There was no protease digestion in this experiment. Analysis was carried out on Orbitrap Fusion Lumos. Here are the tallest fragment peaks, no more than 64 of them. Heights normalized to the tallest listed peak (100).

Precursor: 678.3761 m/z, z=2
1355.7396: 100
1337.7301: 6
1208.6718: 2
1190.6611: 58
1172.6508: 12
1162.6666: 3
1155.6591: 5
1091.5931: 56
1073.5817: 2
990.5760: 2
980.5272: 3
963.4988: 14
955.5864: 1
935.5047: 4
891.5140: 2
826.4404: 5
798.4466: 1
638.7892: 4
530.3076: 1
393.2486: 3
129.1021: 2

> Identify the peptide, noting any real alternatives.
AEAERVGLHKVF
Estimated confidence: 99%

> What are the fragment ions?
393.2486 y3, 530.3076 y4, 798.4466 a8, 826.4404 b8, 935.5047 a9, 955.5864 y8, 963.4988 b9, 1073.5817 b10-H2O, 1091.5931 b10, 1155.6591 y10, 1162.6666 a11, 1172.6508 b11-H2O, 1190.6611 b11, 1355.7396 parent

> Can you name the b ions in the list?
b8, b9, b10 and b11.

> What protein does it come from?
DNA topoisomerase 2-alpha (TOP2A, P11388), residues 978 to 989.